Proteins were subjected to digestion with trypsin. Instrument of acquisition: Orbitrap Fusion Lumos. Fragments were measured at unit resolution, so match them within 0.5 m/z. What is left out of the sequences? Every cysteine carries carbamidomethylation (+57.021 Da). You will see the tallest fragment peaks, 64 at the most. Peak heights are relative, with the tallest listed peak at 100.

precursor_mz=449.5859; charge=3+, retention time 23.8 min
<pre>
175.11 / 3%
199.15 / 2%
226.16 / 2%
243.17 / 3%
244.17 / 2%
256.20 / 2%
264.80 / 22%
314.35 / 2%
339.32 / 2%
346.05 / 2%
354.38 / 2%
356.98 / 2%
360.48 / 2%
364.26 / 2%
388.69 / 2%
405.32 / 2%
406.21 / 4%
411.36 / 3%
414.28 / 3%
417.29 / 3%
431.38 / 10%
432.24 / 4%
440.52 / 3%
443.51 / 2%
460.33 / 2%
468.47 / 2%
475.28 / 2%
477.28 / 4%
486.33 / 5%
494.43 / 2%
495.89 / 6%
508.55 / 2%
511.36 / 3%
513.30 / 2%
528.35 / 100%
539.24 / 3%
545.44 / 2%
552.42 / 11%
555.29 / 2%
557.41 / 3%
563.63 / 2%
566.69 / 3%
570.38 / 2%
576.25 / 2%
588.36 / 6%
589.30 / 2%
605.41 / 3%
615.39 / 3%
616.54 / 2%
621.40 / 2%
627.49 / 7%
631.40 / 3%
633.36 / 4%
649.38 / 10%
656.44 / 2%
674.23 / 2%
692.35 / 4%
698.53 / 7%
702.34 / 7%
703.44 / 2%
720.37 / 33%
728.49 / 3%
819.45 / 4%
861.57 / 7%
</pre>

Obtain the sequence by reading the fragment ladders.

From precursor m/z 449.5859 and charge 3+, the neutral mass comes to 1345.736 Da.

y-ion series, C-terminus onward, starting at 19.018 (water plus a proton):
y1 175.11: +156.09 = R
y3 431.38: +256.27 = perhaps K/Q + K/Q
y4 528.35: +96.97 = P
y5 627.49: +99.14 = V
y6 698.53: +71.04 = A
y7 861.57: +163.04 = Y
Mass difference, last y ion to MH+: 485.17 = a gap of unknown composition

b series, read from the N-terminus, starting from a proton (1.007):
b? 486.33: +485.32 = a gap of unknown composition
b? 649.38: +163.05 = Y
b? 720.37: +70.99 = A
b? 819.45: +99.08 = V

The steps fix [485.32 Da]YAVP[256.27 Da]R, where a mass stands for residues that they leave open.

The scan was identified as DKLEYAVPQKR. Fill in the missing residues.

- DKLE: calculated 485.249, observed 485.32
- QK: calculated 256.154, observed 256.27
The whole peptide comes to 1345.735 Da, against 1345.736 measured.

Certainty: 99%
Peak assignments:
y1	175.11
b2-H2O	226.16
y4++	264.80
y5++	314.35
y3-NH3	414.28
y3	431.38
y3 M+1	432.24
b4	486.33
y8++	495.89
y4-NH3	511.36
y4	528.35
y9++	552.42
y5	627.49
b5-H2O	631.40
b5	649.38
y6	698.53
b6	720.37
b7	819.45
y7	861.57